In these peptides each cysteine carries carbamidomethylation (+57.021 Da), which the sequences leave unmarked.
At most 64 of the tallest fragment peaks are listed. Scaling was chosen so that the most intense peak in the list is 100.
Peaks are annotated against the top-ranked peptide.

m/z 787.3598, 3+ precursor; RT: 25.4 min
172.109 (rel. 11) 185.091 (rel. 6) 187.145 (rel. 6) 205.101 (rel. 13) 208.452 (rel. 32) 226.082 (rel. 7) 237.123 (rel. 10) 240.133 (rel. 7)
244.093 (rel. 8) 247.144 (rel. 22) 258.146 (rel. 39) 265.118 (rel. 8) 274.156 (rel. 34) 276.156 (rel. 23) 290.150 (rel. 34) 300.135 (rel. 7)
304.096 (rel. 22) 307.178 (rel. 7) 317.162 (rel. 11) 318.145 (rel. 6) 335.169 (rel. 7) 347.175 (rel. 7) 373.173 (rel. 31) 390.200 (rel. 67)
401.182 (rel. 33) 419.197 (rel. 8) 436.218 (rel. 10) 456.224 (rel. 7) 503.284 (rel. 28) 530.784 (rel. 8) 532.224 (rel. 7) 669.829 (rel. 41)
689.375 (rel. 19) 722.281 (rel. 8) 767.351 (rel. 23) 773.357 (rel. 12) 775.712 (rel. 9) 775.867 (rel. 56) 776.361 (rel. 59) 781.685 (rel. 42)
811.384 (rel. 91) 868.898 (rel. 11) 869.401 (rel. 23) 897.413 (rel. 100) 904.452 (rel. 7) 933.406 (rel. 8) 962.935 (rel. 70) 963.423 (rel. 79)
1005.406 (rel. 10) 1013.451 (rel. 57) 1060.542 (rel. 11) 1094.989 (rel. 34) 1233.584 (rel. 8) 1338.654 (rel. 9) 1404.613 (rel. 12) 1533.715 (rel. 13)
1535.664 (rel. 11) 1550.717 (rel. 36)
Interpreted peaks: y2 +EK at 276.156, y3 +N at 390.200, y4 +L at 503.284, y5 +W at 689.375, y7 +SQ at 904.452, y8 +R at 1060.542, y8++ at 530.784, y10 +YD at 1338.654, y10++ at 669.829, y12 +PD at 1550.717, y12++ at 775.867, y13++ +A at 811.384, y14++ +D at 868.898, y15++ +G at 897.413, y16++ +M at 962.935, y17++ +T at 1013.451, y18++ +Y at 1094.989, b1 +(carb)-K at 172.109, b2 +Y at 335.169, b3 +T at 436.218, y2-H2O at 258.146, y3-NH3 at 373.173, y12-NH3 at 1533.715, y12-NH3++ at 767.351, b2-H2O at 317.162, b2-NH3 at 318.145, b3-NH3 at 419.197, b6-NH3 at 722.281, b9-NH3 at 1005.406, a2 at 307.178, prec-NH3+++ at 781.685, internal-NE-H2O at 226.082, internal-YT-CO at 237.123, internal-NE at 244.093, internal-YT at 265.118, internal-MGD at 304.096, y12++ M+1 at 776.361
Interpretation: (carb)-KYTMGDAPDYDRSQWLNEK
Reliability: 90%
Mods: carbamylation on the N-terminus; Backbone bonds with an ion: 14 of 18; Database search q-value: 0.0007

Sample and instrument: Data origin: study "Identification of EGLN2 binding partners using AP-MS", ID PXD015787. The specimen is from Homo sapiens. Sample conditions: material: cell lysate GST pull-down; extract: GST affinity purification, tryptic peptides. Proteins were cut into peptides with trypsin. Recorded with HCD fragmentation (instrument: Q Exactive).